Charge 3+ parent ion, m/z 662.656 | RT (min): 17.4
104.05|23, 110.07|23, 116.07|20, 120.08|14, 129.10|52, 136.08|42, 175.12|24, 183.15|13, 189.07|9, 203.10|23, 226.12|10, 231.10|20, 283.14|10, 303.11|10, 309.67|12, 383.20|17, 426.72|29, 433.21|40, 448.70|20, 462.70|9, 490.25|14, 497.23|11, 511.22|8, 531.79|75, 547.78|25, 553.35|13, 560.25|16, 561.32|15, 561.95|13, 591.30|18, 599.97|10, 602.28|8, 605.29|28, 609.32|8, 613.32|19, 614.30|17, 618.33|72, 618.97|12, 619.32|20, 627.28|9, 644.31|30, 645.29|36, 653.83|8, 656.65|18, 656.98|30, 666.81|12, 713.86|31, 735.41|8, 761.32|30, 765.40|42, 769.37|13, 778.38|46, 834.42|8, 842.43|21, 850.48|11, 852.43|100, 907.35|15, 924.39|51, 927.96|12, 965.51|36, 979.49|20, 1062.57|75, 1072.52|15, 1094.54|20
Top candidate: MGNKESNYPLSFGKGSNR
Certainty: secure
PTMs: none | Intensity explained: 65% | Cleavages seen: 13 of 17 | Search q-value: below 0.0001 | Organism: Akkermansia muciniphila | Measured neutral mass: 1984.946 Da
Peak assignments:
y8: 852.43
y10: 1062.57
y10^2: 531.79
y6: 618.33
b8: 924.39
y14^2: 778.38
y7: 765.40
Y immonium: 136.08
y4: 433.21
y9: 965.51
y13^2: 713.86
b7: 761.32
prec-NH3^3: 656.98
y8^2: 426.72
y1: 175.12
M immonium: 104.05
y15^2: 842.43
y11^2: 613.32
prec-H2O^3: 656.65
y7^2: 383.20
b5: 560.25
b8-NH3: 907.35
F immonium: 120.08
y14-H2O^2: 769.37
y15^3: 561.95
y6^2: 309.67
y17^2: 927.96
y17^3: 618.97
y16^3: 599.97
b3: 303.11
b8^2: 462.70
b2: 189.07
y8-H2O: 834.42
b11-H2O^2: 602.28
b9^2: 511.22

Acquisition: Sample species: Akkermansia muciniphila ATCC BAA-835. Protease: trypsin. Acquired on Orbitrap Exploris 480 with HCD.